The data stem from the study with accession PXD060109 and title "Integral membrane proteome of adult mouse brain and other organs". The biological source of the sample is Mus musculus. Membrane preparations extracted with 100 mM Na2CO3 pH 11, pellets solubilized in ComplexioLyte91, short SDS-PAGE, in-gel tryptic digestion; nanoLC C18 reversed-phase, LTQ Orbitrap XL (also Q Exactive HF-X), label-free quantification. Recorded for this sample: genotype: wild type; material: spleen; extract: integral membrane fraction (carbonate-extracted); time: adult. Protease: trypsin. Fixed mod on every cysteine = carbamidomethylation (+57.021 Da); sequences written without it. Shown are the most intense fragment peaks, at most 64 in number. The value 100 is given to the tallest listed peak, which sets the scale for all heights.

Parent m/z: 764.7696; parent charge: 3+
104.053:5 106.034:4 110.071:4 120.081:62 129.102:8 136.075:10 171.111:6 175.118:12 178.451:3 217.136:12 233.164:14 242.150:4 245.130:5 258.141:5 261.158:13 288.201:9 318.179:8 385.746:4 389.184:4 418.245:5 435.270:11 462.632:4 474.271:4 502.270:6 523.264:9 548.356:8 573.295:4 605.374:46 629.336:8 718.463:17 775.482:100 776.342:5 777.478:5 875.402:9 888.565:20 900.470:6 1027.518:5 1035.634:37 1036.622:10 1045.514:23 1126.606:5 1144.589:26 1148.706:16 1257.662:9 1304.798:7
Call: MLSGIGGCVLGVIFLGLGLFIR, probability 99%
Mods: only the fixed ones | Explained intensity: 85% | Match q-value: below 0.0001 | Measured neutral mass: 2291.287 Da
Interpreted peaks:
mz,ion
775.48,y7
120.08,immonium F
605.37,y5
1035.63,y9
1144.59,b12
1045.51,b11
888.57,y8
718.46,y6
1148.71,y10
233.16,internal IF-CO
261.16,internal IF
217.14,a2
175.12,y1
435.27,y3
875.40,b9
288.20,y2
1257.66,b13
318.18,internal FLG
548.36,y4
1304.80,y12
502.27,b5
171.11,internal GI
245.13,b2
418.25,y3-NH3
776.34,b8
1027.52,b11-H2O
104.05,immonium M
389.18,b4
474.27,a5